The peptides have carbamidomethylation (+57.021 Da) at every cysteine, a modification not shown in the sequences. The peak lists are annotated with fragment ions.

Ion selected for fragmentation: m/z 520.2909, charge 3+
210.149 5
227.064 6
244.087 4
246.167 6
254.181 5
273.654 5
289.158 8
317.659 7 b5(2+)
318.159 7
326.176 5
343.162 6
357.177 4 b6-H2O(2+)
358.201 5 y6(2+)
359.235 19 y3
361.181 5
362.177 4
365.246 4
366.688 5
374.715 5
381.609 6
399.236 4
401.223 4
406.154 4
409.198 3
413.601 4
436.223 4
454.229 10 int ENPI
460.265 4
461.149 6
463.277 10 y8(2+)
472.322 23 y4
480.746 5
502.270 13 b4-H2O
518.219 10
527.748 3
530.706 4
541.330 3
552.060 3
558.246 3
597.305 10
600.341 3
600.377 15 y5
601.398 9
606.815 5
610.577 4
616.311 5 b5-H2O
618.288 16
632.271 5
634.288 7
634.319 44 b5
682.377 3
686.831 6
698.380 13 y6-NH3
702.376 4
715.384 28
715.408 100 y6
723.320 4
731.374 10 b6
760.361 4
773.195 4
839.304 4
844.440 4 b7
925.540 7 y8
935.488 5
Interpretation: YKVENPIDQIIAR
Confidence: confident
Mods: none; Chemical formula: C70H115N19O21; Calculated monoisotopic mass: 1557.8515 Da; Mass error: -0.4 ppm; Backbone bonds with an ion: 6 of 12; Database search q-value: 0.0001; Protein's organism: Caulobacter vibrioides; Neutral mass: 1557.851 Da; Residues whose order the peaks leave open: Y1-N5, I11-R13

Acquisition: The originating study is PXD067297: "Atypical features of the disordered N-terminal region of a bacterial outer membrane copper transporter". Species: Caulobacter vibrioides NA1000. Recorded for this sample: strain: NA1000; medium: PYE. Digestion of the proteins employed trypsin. Spectra from timsTOF Pro.